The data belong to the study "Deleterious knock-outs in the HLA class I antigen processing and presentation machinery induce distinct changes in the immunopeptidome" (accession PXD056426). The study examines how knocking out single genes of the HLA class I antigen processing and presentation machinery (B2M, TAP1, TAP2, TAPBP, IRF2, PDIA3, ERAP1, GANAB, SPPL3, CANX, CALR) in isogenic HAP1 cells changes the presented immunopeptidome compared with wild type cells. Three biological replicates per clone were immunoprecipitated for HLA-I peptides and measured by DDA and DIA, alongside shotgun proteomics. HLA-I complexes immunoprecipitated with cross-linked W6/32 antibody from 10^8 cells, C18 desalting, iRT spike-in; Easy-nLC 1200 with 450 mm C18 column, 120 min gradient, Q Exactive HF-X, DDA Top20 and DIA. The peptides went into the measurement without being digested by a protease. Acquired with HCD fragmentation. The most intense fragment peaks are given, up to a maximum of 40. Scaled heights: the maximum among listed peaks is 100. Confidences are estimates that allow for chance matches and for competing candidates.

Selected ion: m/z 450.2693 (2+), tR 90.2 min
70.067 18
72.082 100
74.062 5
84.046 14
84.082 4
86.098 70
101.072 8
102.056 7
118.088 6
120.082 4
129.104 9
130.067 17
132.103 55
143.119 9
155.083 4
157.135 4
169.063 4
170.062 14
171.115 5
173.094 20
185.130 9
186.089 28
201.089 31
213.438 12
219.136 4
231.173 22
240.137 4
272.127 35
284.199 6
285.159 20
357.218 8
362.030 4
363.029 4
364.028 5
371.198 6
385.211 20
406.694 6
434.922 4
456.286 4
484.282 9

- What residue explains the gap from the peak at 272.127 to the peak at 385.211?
  A gap of 113.084 fits leucine or isoleucine (L/I), residue mass 113.084.

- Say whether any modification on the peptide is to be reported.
  No, there is none to report.

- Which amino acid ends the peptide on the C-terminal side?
  Residue: leucine or isoleucine (L/I).

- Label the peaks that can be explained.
  132.103 y1 +L
231.173 y2 +V
201.089 b2 +AE
272.127 b3 +A
385.211 b4 +L
484.282 b5 +V
173.094 a2
357.218 a4
456.286 a5
157.135 int. AL-CO
185.130 int. AL
186.089 int. GQ
284.199 int. ALV
285.159 int. VGQ
72.082 immonium V
84.046 immonium E-H2O
86.098 immonium L/I
101.072 immonium Q
102.056 immonium E

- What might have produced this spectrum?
  AEALVGQVL (0.99)

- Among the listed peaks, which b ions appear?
  b2, b3, b4 and b5.